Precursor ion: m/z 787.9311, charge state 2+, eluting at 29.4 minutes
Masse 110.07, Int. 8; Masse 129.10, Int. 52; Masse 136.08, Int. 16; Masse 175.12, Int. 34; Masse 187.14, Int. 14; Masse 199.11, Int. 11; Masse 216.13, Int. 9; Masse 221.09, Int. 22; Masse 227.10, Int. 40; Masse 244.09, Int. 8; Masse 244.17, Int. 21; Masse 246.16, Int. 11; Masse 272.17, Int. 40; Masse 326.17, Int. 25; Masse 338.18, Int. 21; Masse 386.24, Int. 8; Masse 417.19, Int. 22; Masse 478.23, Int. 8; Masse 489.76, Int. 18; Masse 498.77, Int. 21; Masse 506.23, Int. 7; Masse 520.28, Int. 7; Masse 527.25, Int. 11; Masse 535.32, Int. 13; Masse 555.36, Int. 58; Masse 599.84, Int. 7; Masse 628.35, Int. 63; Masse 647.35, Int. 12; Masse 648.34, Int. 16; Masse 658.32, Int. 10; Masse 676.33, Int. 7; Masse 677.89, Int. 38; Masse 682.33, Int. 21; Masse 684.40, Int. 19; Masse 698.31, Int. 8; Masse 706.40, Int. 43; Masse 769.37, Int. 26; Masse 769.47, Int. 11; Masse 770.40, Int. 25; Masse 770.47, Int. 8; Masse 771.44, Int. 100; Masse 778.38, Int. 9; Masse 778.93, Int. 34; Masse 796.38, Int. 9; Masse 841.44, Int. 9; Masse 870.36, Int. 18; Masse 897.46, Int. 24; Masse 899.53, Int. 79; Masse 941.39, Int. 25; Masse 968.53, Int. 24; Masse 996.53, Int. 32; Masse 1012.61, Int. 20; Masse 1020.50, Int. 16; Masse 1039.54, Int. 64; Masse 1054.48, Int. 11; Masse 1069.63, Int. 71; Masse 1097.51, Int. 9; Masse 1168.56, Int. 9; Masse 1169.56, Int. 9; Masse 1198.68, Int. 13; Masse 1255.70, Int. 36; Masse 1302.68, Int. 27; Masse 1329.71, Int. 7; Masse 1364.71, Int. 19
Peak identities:
- 136.08: immonium Y
- 175.12: y1
- 199.11: internal-EP-CO
- 216.13: internal-KS
- 221.09: b2
- 227.10: internal-EP
- 244.09: internal-GEG
- 246.16: y2
- 386.24: internal-GLKS
- 478.23: a5
- 506.23: b5
- 535.32: y10++
- 555.36: y5
- 599.84: y11++
- 628.35: y12++
- 648.34: a7
- 658.32: b7-H2O
- 676.33: b7
- 677.89: y13++
- 684.40: y6
- 706.40: y14++
- 771.44: y7
- 778.93: precursor-H2O++
- 899.53: y8
- 1012.61: y9
- 1020.50: b10
- 1069.63: y10
- 1198.68: y11
- 1255.70: y12
- 1329.71: b13
Best match: YGVGEGLKSEPIVAR [firm]
Elemental formula: C70H115N19O22; Precursor error: +0.8 ppm; Cleavages seen: 12 of 14; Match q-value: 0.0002; Protein match: Titin (TTN, Q8WZ42); Organism: Homo sapiens; Precursor neutral mass: 1573.848 Da; Order taken from the database: P11-V13

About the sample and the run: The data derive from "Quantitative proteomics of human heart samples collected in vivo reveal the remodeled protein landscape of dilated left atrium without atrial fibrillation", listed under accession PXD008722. The sample derives from Homo sapiens. Experimental condition: material: right atrium biopsy; clinical group: mitral valve regurgitation; fraction: 9. Peptides were generated by digestion with trypsin. Tandem mass spectra were obtained on Q Exactive by means of HCD fragmentation.